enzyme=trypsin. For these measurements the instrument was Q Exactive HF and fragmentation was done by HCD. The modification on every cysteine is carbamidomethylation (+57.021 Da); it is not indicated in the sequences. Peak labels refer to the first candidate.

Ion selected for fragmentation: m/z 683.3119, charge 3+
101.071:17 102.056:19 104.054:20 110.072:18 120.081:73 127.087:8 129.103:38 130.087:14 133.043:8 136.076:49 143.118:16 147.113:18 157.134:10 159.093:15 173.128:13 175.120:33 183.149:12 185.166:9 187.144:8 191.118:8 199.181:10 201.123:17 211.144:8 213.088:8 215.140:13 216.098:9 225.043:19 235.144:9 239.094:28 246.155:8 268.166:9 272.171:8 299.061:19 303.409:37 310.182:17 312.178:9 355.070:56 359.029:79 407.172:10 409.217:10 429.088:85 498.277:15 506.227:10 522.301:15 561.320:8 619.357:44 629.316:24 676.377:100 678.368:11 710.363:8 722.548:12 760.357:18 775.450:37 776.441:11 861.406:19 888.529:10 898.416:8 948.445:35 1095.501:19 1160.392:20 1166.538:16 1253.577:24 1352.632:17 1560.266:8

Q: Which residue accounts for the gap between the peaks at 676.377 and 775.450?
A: The step is 99.073; valine (V) has residue mass 99.068 and matches it.

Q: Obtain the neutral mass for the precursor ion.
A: Multiplying (m/z − 1.00728) by 3 gives a neutral mass of 2046.914 Da.

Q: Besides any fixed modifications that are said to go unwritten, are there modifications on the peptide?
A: The answer is no.

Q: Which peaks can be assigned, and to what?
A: 175.120 (y1 +R), 246.155 (y2 +A), 409.217 (y3 +Y), 522.301 (y4 +L), 619.357 (y5 +P), 310.182 (y5^2), 676.377 (y6 +G), 775.450 (y7 +V), 888.529 (y8 +L), 407.172 (b3 +WGY), 1160.392 (b9), 268.166 (int(GPL)), 102.056 (Imm-E), 133.043 (Imm-C(cam)), 136.076 (Imm-Y), 159.093 (Imm-W)

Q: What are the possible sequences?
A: {"WGYYGCDEELVGPLYAR": "99%"}

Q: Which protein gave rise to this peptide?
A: Contactin-associated protein 1 (CNTNAP1, P78357), residues 20 to 36.

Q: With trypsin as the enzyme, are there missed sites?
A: Count: 0.

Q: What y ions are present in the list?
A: y1, y2, y3, y4, y5, y6, y7 and y8.

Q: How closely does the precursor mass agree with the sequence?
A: Calculated m/z 683.3121 implies an error of -0.3 ppm.